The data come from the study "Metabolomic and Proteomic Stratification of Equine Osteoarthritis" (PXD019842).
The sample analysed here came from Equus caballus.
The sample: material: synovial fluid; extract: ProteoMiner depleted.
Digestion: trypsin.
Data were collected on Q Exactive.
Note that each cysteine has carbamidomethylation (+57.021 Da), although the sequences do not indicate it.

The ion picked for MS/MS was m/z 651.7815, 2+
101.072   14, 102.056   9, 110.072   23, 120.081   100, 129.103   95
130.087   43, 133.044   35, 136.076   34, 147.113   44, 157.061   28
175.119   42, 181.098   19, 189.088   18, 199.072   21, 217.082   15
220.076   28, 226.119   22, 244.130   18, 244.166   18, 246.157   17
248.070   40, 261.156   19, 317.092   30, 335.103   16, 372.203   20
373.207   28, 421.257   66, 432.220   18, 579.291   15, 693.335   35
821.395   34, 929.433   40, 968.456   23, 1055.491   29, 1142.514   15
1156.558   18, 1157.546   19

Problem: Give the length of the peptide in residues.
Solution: Residue count: 11.

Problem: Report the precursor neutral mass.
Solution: Neutral mass = 2 × (m/z − 1.00728) = 1301.548 Da.

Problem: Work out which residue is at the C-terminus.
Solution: Alanine, i.e. A.

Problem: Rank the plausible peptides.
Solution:
1. CSSFQNFGERA (confidence 99%)

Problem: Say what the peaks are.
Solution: 246.157 y2 | 432.220 y4 | 579.291 y5 | 693.335 y6 | 821.395 y7 | 968.456 y8 | 1055.491 y9 | 1142.514 y10 | 248.070 b2 | 335.103 b3 | 317.092 b3-18 | 133.044 a1 | 220.076 a2 | 101.072 imm Q | 102.056 imm E | 120.081 imm F